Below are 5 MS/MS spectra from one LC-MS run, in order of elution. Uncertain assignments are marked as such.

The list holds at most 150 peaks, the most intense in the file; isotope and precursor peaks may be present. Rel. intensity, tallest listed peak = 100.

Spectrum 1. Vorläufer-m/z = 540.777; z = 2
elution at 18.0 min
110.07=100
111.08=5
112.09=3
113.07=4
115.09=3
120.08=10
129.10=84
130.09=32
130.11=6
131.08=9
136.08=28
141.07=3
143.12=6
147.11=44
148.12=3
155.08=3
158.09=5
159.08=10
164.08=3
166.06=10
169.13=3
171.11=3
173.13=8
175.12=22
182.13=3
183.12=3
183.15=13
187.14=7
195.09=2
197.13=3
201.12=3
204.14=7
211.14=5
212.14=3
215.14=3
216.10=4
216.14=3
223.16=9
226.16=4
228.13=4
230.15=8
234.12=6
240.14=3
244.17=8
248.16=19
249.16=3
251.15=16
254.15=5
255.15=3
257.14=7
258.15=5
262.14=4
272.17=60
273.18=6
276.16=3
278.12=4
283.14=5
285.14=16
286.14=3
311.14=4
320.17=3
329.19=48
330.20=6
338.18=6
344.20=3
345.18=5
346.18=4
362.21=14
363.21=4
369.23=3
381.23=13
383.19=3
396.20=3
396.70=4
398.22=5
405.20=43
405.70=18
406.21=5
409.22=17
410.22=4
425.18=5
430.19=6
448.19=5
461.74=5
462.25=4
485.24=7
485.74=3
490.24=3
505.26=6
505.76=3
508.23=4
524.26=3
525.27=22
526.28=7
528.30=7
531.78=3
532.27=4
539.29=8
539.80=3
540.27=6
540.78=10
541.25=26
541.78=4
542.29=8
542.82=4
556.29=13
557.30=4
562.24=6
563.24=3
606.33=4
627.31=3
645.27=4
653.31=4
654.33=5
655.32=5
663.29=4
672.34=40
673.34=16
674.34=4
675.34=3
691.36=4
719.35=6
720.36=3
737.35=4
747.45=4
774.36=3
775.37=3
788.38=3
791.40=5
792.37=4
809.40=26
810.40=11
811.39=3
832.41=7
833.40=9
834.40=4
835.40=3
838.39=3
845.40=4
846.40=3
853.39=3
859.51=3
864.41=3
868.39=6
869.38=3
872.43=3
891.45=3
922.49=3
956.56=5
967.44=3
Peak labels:
mz,ion
147.11,y1
248.16,y2
362.21,y3
525.27,y4
672.34,y5
809.40,y6
405.20,y6++
922.49,y7
461.74,y7++
505.26,y8++
159.08,b2
409.22,b4
556.29,b5
719.35,b6
833.40,b7
129.10,y1-H2O
130.09,y1-NH3
230.15,y2-H2O
344.20,y3-H2O
345.18,y3-NH3
654.33,y5-H2O
655.32,y5-NH3
792.37,y6-NH3
396.20,y6-H2O++
141.07,b2-H2O
254.15,b3-H2O
131.08,a2
244.17,a3
381.23,a4
528.30,a5
691.36,a6
531.78,parent-H2O++
532.27,parent-NH3++
540.78,parent++
173.13,internal SL-CO
183.12,internal SL-H2O
201.12,internal SL
216.10,internal NT
223.16,internal LH-CO
251.15,internal LH
257.14,internal HF-CO
278.12,internal YN
283.14,internal FY-CO
285.14,internal HF
311.14,internal FY
320.17,internal SLH-H2O
338.18,internal SLH
398.22,internal LHF
425.18,internal FYN
110.07,immonium H
120.08,immonium F
136.08,immonium Y
111.08,immonium H isotope
130.11,y1-H2O isotope
148.12,y1 isotope
249.16,y2 isotope
286.14,internal HF isotope
405.70,y6++ isotope
406.21,y6++ 2nd isotope
410.22,b4 isotope
462.25,y7++ isotope
505.76,y8++ isotope
526.28,y4 isotope
557.30,b5 isotope
673.34,y5 isotope
674.34,y5 2nd isotope
720.36,b6 isotope
810.40,y6 isotope
834.40,b7 isotope
835.40,b7 2nd isotope
Likeliest peptide: ASLHFYNTK - near certain
PTMs: none
Measured neutral mass: 1079.539 Da
Order not fixed by the main ion series: none

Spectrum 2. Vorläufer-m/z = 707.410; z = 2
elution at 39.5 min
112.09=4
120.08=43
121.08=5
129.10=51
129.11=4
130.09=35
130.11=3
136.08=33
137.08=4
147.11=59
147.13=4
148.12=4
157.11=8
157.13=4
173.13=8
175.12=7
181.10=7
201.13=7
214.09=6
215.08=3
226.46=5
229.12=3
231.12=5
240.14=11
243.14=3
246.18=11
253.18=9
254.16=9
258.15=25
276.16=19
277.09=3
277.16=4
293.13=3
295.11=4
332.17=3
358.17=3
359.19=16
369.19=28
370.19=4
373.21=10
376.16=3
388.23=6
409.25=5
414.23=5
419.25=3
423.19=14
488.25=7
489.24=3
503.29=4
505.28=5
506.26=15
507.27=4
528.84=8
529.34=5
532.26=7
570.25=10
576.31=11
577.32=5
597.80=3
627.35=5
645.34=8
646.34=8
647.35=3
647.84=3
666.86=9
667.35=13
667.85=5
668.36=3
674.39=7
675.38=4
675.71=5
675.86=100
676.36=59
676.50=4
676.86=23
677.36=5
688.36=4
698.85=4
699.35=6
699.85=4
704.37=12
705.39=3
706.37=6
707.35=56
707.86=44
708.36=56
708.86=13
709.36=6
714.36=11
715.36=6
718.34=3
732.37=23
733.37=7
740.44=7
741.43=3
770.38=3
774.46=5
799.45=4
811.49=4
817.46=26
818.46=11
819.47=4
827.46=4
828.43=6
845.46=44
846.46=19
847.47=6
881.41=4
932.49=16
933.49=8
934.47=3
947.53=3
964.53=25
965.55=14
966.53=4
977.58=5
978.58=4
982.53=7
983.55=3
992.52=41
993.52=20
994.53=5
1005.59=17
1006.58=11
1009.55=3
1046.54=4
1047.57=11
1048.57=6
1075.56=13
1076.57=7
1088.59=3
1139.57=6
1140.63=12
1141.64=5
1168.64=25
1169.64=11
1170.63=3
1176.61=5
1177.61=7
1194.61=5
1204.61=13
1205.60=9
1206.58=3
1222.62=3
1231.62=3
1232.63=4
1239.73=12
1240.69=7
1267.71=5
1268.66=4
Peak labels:
mz,ion
147.11,y1
246.18,y2
409.25,y3
674.39,y6
528.84,y9++
243.14,b2
358.17,b3
627.35,b5
740.44,b6
419.25,b7++
1005.59,b9
503.29,b9++
1168.64,b10
1267.71,b11
129.10,y1-H2O
130.09,y1-NH3
576.31,b10-NH3++
977.58,a9
112.09,immonium R-NH3
129.11,immonium R
136.08,immonium Y
130.11,y1-H2O isotope
137.08,immonium Y isotope
148.12,y1 isotope
529.34,y9++ isotope
675.38,y6 isotope
741.43,b6 isotope
978.58,a9 isotope
1169.64,b10 isotope
1170.63,b10 2nd isotope
Likeliest peptide: LEDLRIPPAYVK - near certain
PTMs: none
Measured neutral mass: 1412.805 Da
Order not fixed by the main ion series: L1-E2, L4-R5, P8-A9
Apparently also in the isolation window: RPDYISIFM[Oxidation]EK [z=2] - b2 254.16, y2 276.16, b3 369.19, y3 423.19, b4 532.26, b5 645.34, b6 732.37, y6 770.38, b7 845.46, b8 992.52, y8 1046.54, b9 1139.57

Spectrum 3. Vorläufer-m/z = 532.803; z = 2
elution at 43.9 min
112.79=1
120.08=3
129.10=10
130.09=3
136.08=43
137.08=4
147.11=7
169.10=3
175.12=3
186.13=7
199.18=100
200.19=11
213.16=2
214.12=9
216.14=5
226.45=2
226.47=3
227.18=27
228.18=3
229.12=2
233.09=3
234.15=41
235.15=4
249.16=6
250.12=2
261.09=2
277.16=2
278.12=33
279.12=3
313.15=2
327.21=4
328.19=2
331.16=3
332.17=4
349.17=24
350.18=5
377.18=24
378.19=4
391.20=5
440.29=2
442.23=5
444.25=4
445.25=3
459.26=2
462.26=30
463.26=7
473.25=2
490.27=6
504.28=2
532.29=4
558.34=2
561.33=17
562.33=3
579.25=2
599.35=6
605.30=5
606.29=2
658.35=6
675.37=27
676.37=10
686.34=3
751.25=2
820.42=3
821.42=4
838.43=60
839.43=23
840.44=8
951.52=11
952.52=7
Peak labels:
mz,ion
147.11,y1
234.15,y2
349.17,y3
462.26,y4
561.33,y5
675.37,y6
838.43,y7
951.52,y8
227.18,b2
504.28,b4
129.10,y1-H2O
130.09,y1-NH3
216.14,y2-H2O
331.16,y3-H2O
444.25,y4-H2O
658.35,y6-NH3
820.42,y7-H2O
199.18,a2
186.13,internal NV-CO
213.16,internal VL
214.12,internal NV
229.12,internal LD
249.16,internal LY-CO
250.12,internal YN-CO
277.16,internal LY
278.12,internal YN
327.21,internal NVL
377.18,internal YNV
391.20,internal LYN
442.23,internal NVLD
490.27,internal LYNV
136.08,immonium Y
137.08,immonium Y isotope
200.19,a2 isotope
228.18,b2 isotope
235.15,y2 isotope
279.12,internal YN isotope
350.18,y3 isotope
378.19,internal YNV isotope
463.26,y4 isotope
562.33,y5 isotope
676.37,y6 isotope
839.43,y7 isotope
840.44,y7 2nd isotope
952.52,y8 isotope
Likeliest peptide: ILYNVLDSK - toss-up; LLYNVLDSK - toss-up
The sequence fits with Ile and with Leu.
Measured neutral mass: 1063.591 Da

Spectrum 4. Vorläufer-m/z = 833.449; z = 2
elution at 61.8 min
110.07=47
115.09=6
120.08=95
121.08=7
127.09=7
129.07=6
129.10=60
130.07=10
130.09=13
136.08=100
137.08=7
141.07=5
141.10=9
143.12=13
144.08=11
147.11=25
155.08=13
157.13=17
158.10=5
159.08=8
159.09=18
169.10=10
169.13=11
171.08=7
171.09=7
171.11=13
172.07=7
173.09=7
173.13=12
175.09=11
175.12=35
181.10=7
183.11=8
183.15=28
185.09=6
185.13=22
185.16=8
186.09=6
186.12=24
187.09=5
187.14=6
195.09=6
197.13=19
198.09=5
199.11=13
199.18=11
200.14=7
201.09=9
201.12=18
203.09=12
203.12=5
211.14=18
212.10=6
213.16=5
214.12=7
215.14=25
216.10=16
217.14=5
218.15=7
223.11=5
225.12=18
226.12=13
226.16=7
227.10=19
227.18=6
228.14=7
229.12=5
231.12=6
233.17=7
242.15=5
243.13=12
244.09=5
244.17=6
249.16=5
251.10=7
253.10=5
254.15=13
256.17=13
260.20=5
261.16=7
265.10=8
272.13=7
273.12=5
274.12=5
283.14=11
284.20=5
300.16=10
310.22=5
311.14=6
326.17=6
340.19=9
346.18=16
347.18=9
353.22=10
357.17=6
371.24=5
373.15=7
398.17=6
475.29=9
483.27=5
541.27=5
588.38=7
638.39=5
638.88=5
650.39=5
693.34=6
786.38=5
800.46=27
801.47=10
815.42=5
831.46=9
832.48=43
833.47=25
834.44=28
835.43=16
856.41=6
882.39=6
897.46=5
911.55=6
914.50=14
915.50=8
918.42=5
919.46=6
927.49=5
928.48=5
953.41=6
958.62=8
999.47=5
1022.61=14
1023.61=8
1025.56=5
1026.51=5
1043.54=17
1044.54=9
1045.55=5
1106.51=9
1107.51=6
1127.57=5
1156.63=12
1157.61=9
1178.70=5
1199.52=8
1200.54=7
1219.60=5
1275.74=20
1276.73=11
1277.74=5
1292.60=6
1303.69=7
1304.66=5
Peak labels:
mz,ion
147.11,y1
218.15,y2
650.39,y6
1022.61,y10
1178.70,y12
1275.74,y13
203.09,b2
129.10,y1-H2O
130.09,y1-NH3
200.14,y2-H2O
201.12,y2-NH3
373.15,b4-H2O
175.09,a2
120.08,immonium F
121.08,immonium F isotope
1023.61,y10 isotope
Likeliest peptide: MASTPGVSATLFTALAK - very likely
PTMs: none
Measured neutral mass: 1664.883 Da
Order not fixed by the main ion series: M1-A2, S3-T4, G6-V7, S8-L11, F12-L15

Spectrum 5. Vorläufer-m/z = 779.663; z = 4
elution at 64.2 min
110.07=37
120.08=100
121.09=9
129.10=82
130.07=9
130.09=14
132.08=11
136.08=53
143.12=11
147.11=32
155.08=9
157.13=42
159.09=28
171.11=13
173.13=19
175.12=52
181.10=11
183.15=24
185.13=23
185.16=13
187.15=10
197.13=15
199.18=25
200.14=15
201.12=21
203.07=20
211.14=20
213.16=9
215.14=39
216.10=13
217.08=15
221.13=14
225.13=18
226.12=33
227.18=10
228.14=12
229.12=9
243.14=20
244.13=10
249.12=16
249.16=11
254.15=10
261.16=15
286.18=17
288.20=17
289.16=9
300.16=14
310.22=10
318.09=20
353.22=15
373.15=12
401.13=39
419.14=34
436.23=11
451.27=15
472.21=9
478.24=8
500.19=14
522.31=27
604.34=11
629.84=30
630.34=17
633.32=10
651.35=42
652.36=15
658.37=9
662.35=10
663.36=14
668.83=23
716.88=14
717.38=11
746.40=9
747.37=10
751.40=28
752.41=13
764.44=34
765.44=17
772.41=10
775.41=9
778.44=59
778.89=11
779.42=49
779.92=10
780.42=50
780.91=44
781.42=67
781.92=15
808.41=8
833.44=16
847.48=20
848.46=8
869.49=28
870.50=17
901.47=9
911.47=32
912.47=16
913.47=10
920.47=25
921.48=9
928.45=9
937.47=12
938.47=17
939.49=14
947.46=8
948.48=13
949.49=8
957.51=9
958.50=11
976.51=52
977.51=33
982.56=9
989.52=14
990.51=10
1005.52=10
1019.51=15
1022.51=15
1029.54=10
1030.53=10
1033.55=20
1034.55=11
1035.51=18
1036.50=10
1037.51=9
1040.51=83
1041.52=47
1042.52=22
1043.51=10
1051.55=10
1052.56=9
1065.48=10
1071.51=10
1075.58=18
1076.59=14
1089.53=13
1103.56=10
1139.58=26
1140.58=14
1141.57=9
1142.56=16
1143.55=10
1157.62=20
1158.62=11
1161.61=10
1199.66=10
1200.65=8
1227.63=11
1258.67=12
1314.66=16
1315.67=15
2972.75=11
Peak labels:
mz,ion
147.11,y1
261.16,y2
604.34,y5
751.40,y6
1227.63,y23++
185.13,b2
662.35,b6
1089.53,b10
764.44,b14++
976.51,b18++
651.35,b18+++
129.10,y1-H2O
130.09,y1-NH3
244.13,y2-NH3
243.14,y4-H2O++
847.48,y7-NH3
1071.51,b10-H2O
157.13,a2
775.41,parent-NH3++++
300.16,internal LAD
451.27,internal LVTH
110.07,immonium H
120.08,immonium F
136.08,immonium Y
121.09,immonium F isotope
752.41,y6 isotope
Likeliest peptide: ALADKYPSENLLLVTHGEGVGSIFTELNK - very likely
PTMs: none
Measured neutral mass: 3114.623 Da
Order not fixed by the main ion series: A1-L2, A3-Y6, P7-N10, L11-V14, T15-E18, G19-I23, T25-L27

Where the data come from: Digested with trypsin. Precursor fragmentation: HCD.